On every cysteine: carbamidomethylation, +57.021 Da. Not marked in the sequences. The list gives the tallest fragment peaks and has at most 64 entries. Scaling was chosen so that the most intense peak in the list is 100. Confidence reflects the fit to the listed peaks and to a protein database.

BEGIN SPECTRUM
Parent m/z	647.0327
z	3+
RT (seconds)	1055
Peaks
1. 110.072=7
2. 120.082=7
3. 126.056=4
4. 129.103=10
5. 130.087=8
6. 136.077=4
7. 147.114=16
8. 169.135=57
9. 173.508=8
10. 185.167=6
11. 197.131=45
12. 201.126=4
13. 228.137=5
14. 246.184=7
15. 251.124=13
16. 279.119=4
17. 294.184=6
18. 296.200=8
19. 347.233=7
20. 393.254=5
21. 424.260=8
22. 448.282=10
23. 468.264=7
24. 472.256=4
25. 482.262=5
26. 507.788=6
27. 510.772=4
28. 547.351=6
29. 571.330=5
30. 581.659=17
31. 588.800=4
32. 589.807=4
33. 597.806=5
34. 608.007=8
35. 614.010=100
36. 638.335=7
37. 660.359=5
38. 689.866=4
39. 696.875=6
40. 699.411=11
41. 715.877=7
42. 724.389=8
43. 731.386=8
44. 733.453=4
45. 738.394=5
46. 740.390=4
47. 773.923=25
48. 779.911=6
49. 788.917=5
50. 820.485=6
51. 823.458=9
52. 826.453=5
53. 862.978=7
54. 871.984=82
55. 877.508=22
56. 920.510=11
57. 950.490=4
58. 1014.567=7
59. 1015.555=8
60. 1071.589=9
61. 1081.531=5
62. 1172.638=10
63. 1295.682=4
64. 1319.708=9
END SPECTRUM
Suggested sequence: VPPVVQFTGHGSSVVTTVK
Assignment confidence: 0.99
Elemental formula: C88H143N23O26
Calculated monoisotopic mass: 1938.0575 Da
Precursor mass error: +9.7 ppm
Intensity explained: 80%
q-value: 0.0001
Protein: Actin-interacting protein 1 (AIP1, P46680)
Residues the ladder does not order: S13-V14
Matched peaks: 110.072 -> imm(H); 120.082 -> imm(F); 129.103 -> y1-H2O; 130.087 -> y1-NH3; 147.114 -> y1; 169.135 -> a2; 197.131 -> b2; 201.126 -> internal VT; 228.137 -> internal VQ; 246.184 -> y2; 294.184 -> b3; 296.200 -> internal PVV; 347.233 -> y3; 393.254 -> b4; 424.260 -> internal PVVQ; 448.282 -> y4; 507.788 -> y10++; 547.351 -> y5; 571.330 -> internal PVVQF; 581.659 -> y17+++; 614.010 -> y18+++; 638.335 -> b13-H2O++; 660.359 -> y13++; 696.875 -> b14++; 715.877 -> y14-NH3++; 724.389 -> y14++; 733.453 -> y7; 773.923 -> y15++; 820.485 -> y8; 823.458 -> y16++; 862.978 -> y17-H2O++; 871.984 -> y17++; 877.508 -> y9; 920.510 -> y18++; 1014.567 -> y10; 1071.589 -> y11; 1172.638 -> y12; 1319.708 -> y13

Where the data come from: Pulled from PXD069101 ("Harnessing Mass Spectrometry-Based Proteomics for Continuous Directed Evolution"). Sample species: Saccharomyces cerevisiae. Recorded for this sample: method: nano C18 LC, Orbitrap Fusion DDA, label-free. Protease for the digest: trypsin. Note that fragmentation was by HCD.